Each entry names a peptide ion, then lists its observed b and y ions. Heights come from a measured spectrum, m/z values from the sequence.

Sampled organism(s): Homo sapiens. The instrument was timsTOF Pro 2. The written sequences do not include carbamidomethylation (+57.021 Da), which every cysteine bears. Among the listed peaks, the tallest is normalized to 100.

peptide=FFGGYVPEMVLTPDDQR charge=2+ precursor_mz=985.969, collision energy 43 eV
409.187 60 b4
418.204 56 y3
572.250 53 b5
630.284 100 y5
671.319 69 b6
731.332 74 y6
844.416 29 y7
943.484 24 y8
1028.455 45 b9
1074.525 31 y9
1127.523 59 b10
1240.607 52 b11
1300.620 79 y11
1341.655 40 b12
1562.752 30 y13

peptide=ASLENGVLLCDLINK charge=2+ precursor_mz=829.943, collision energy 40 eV
374.240 87 y3
401.203 99 b4
487.324 100 y4
602.351 57 y5
671.336 49 b7
762.381 57 y6
875.466 45 y7
988.550 94 y8
1087.618 94 y9
1144.639 94 y10
1387.725 57 y12

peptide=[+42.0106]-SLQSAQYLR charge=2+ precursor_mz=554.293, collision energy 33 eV
243.134 57 b2
371.193 31 b3
451.266 65 y3
529.262 47 b5
579.325 88 y4
650.362 92 y5
737.394 100 y6
820.384 30 b7
865.453 64 y7
978.537 46 y8

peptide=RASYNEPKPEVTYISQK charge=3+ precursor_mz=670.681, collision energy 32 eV
532.785 100 y9(2+)
592.284 44 b5
645.359 87 y11(2+)
721.326 53 b6
739.398 46 y6
868.436 24 b15(2+)
946.474 65 b8
967.509 52 y8
1064.562 54 y9

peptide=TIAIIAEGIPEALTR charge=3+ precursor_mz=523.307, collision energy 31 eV
343.695 47 y6(2+)
399.260 100 b4
460.288 71 y4
512.344 48 b5
583.381 34 b6
585.330 49 y11(2+)
589.330 50 y5
686.383 43 y6
712.424 30 b7
769.445 63 b8
856.489 4 y8
985.531 26 y9

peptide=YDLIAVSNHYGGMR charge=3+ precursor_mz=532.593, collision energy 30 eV
392.182 76 b3
510.738 58 y9(2+)
546.256 100 y10(2+)
602.798 50 y11(2+)
720.325 22 y6
921.400 43 y8
1020.468 36 y9
1091.505 40 y10

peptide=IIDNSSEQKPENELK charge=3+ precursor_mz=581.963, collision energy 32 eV
227.175 19 b2
260.197 31 y2
342.202 34 b3
503.282 22 y4
556.783 32 b10(2+)
601.307 47 y10(2+)
632.325 50 y5
644.823 90 y11(2+)
701.844 41 y12(2+)
729.378 28 y6
759.352 51 b7
759.358 100 y13(2+)
815.900 77 y14(2+)
857.473 27 y7
985.531 43 y8
1201.606 39 y10
1517.708 18 y13

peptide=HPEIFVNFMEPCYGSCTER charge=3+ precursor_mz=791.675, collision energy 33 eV
419.216 56 b7(2+)
477.246 32 b4
492.751 53 b8(2+)
558.271 59 b9(2+)
565.224 79 y9(2+)
565.240 61 y4
622.792 60 b10(2+)
624.314 30 b5
652.272 45 y5
709.293 100 y6
723.382 43 b6
751.334 45 b12(2+)
837.425 50 b7
872.357 25 y7
984.494 41 b8
1032.387 31 y8
1115.534 66 b9
1129.440 27 y9
1244.577 42 b10
1258.483 36 y10

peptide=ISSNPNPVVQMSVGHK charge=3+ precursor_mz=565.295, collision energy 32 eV
341.193 77 y3
402.198 100 b4
440.262 67 y4
527.294 36 y5
541.295 74 y10(2+)
613.294 71 b6
646.843 75 y12(2+)
658.334 58 y6
703.864 71 y13(2+)
786.393 62 y7
809.415 38 b8
885.461 42 y8
984.530 46 y9
1081.582 27 y10

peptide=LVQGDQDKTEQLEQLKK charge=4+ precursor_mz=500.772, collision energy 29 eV
275.208 32 y2
388.292 19 y3
508.293 31 y8(2+)
516.350 36 y4
557.772 14 b10(2+)
558.817 3 y9(2+)
622.864 23 y10(2+)
645.393 100 y5
680.378 54 y11(2+)
744.407 34 y12(2+)
756.352 24 b7
758.477 40 y6
801.920 36 y13(2+)
830.431 64 y14(2+)
886.536 23 y7
894.460 30 y15(2+)
1015.578 31 y8
1242.596 17 b11

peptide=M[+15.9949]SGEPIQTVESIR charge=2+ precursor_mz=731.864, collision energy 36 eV
235.075 12 b2
288.203 21 y2
292.096 43 b3
375.235 26 y3
421.139 100 b4
504.278 34 y4
603.346 29 y5
631.276 28 b6
704.394 15 y6
759.334 19 b7
832.452 65 y7
945.536 13 y8
1042.589 34 y9
1171.632 11 y10
1228.653 14 y11
1315.685 17 y12